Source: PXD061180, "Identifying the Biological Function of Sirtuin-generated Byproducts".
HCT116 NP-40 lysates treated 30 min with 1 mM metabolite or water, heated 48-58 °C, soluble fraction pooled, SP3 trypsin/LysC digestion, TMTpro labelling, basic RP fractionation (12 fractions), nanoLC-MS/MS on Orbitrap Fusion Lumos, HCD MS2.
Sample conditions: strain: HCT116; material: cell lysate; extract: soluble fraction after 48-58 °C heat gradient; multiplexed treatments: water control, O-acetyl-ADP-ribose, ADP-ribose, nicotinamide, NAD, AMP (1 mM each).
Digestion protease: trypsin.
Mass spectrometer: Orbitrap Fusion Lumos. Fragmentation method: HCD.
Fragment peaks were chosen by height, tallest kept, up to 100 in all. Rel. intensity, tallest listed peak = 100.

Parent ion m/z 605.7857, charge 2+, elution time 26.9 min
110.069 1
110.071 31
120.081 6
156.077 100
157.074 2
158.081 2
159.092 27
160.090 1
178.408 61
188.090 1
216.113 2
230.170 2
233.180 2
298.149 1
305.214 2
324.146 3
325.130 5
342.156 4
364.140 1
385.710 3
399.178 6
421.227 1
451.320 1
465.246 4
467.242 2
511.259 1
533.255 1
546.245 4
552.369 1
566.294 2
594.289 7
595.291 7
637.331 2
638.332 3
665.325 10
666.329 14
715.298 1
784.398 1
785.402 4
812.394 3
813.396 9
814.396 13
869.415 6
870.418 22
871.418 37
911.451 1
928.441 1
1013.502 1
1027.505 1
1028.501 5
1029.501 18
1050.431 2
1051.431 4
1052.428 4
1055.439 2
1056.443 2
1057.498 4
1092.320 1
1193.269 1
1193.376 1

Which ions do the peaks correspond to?
156.077	y1 +H
342.156	y2 +W
399.178	y3 +G
546.245	y4 +F
465.246	b1 +(tmtpro)-C(cam)
594.289	b2 +E
665.325	b3 +A
812.394	b4 +F
869.415	b5 +G
324.146	y2-18
566.294	a2
637.331	a3
784.398	a4
110.071	Imm-H
120.081	Imm-F
159.092	Imm-W
305.214	cleaved tag

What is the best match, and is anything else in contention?
1. (tmtpro)-C(cam)EAFGWH [firm, 99%]

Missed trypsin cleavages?
Missed sites: 0.

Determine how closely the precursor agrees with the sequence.
+0.6 ppm, based on a calculated m/z of 605.7854.